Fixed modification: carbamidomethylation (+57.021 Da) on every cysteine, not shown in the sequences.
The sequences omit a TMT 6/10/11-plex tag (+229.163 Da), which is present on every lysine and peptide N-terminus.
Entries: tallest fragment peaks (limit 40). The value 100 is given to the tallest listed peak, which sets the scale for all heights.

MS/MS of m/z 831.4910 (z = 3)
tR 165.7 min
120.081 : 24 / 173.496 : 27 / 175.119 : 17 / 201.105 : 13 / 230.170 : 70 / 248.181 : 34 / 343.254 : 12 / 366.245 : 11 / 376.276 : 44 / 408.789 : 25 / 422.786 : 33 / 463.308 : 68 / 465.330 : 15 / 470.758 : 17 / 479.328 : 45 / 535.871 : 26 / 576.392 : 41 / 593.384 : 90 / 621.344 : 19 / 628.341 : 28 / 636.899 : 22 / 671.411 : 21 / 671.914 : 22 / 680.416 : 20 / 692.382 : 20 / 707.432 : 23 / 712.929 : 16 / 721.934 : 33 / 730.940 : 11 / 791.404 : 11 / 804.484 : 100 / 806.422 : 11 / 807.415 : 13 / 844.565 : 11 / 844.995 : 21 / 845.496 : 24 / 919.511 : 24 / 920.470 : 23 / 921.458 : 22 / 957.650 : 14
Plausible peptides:
- KGSLLIDSSTIDPMISK (firm, 99%)
Mods: only the fixed ones
Elemental formula: C102[13C]12H197N22[15N]3O33S
Theoretical neutral mass: 2491.4540 Da
Matched intensity: 69%
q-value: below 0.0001
Precursor neutral mass: 2491.451 Da
Labelled peaks:
- cleaved tag, 230.170
- b3++, 366.245
- y1, 376.276
- b4++, 422.786
- y2, 463.308
- b5++, 479.328
- b6++, 535.871
- y3, 576.392
- b7++, 593.384
- b8++, 636.899
- b9-H2O++, 671.411
- b9-H2O++ iso1, 671.914
- b9++, 680.416
- y4, 707.432
- b10-H2O++, 721.934
- b10++, 730.940
- y5, 804.484
- b4, 844.565
- b12++, 844.995
- b12++ iso1, 845.496
- y6, 919.511
- b5, 957.650

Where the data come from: Origin (species): Sus scrofa domesticus. Conditions of this sample: strain: Large White; material: myocardial tissue. The digesting enzyme was trypsin. Instrument used: Orbitrap Fusion. Fragmentation used: HCD.